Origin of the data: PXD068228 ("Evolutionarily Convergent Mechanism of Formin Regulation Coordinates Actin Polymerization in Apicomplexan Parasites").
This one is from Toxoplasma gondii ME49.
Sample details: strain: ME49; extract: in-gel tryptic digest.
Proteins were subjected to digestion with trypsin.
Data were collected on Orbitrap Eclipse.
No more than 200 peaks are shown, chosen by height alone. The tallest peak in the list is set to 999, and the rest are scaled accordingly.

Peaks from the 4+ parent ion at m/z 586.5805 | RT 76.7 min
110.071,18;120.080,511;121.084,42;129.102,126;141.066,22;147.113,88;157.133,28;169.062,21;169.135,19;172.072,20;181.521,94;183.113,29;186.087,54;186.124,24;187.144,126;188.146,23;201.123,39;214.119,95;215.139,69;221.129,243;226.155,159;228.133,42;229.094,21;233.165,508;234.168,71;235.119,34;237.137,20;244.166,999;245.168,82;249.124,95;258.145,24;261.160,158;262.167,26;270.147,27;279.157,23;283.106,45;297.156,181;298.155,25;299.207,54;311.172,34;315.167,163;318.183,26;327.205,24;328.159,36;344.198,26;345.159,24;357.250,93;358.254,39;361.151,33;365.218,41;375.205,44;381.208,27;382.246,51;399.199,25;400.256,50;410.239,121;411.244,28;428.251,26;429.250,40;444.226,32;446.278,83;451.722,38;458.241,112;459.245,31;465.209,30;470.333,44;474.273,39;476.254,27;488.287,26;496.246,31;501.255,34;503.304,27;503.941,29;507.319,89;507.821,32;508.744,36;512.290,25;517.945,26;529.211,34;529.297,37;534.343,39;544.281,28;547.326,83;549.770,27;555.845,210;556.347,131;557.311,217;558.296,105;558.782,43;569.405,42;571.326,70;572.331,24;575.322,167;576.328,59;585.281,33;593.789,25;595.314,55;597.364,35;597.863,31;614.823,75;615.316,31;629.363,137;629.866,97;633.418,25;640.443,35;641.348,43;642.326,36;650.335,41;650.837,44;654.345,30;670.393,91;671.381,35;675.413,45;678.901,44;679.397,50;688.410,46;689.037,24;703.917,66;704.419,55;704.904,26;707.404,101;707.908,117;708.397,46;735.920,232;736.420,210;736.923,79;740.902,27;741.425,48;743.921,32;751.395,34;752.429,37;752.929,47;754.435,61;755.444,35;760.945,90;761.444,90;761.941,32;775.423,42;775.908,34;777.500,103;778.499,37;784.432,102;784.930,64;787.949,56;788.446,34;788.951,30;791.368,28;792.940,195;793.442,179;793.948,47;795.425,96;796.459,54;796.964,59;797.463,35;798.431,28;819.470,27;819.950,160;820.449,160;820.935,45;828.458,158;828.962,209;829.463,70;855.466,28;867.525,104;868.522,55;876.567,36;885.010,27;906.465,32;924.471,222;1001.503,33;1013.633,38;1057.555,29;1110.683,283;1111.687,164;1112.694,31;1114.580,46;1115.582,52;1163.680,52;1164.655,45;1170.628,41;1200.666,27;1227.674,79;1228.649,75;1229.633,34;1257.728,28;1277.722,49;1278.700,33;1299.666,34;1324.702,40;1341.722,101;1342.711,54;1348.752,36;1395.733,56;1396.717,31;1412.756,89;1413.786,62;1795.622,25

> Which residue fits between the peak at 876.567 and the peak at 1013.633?
Observed 137.066, residue mass 137.059, matched to histidine (H).

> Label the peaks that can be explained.
y1	147.113
y2	244.166
y3	357.250
y4	470.333
y5	569.405
y6	640.443
y7	777.500
y8	876.567
y9	1013.633
y9++	507.319
y10	1110.683
y10++	555.845
y11	1257.728
y11++	629.363
y12++	678.901
y13++	707.404
y14++	735.920
y15++	792.940
y16++	828.458
y17++	885.010
b2	261.160
b3	318.183
b4	375.205
b5	474.273
b6	575.322
b7	688.410
y1-H2O	129.102
y2-H2O	226.155
y10-NH3++	547.326
y11-CH4SO++	597.364
y13-CH4SO++	675.413
y14-CH4SO++	703.917
y15-CH4SO++	760.945
y15-NH3++	784.432
y16-CH4SO++	796.459
y16-NH3++	819.950
b6-H2O	557.311
b7-H2O	670.393
b8-H2O	741.425
b9-H2O	855.466
a2	233.165
a5	446.278
internal NG	172.072
internal VT-H2O	183.113
internal AN	186.087
internal TI-CO	187.144
internal VT	201.123
internal GGV	214.119
internal TI	215.139
internal LGG	228.133
internal NGG	229.094
internal PH	235.119
internal HV	237.137
internal GVT	258.145
internal GGVT	315.167
internal LGGV	327.205
immonium H	110.071
immonium F	120.080
immonium F M+1	121.084
internal TI-CO M+1	188.146
a2 M+1	234.168
y2 M+1	245.168
y3 M+1	358.254
y9++ M+1	507.821
y10++ M+1	556.347
b6 M+1	576.328
y11-CH4SO++ M+1	597.863
y11++ M+1	629.866
y12++ M+1	679.397
y14-CH4SO++ M+1	704.419
y13++ M+1	707.908
y14++ M+1	736.420
y14++ M+2	736.923
y15-CH4SO++ M+1	761.444
y15-CH4SO++ M+2	761.941
y7 M+1	778.499
y15-NH3++ M+1	784.930
y15++ M+1	793.442
y15++ M+2	793.948
y16-CH4SO++ M+1	796.964
y16-CH4SO++ M+2	797.463
y16-NH3++ M+1	820.449
y16++ M+1	828.962
y16++ M+2	829.463
y10 M+1	1111.687
y10 M+2	1112.694

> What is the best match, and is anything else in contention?
FLGGVTIANGGVM(ox)PHVHAVLLPK (confidence 99%)

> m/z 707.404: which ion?
m/z 707.404 = y13++; the last 13 residues (GVMPHVHAVLLPK), charge 2+.

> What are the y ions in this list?
y1, y2, y3, y4, y5, y6, y7, y8, y9, y10, y11, y12, y13, y14, y15, y16 and y17.

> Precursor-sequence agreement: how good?
Error -0.2 ppm vs. calculated m/z 586.5806.

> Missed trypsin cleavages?
Missed sites: 0.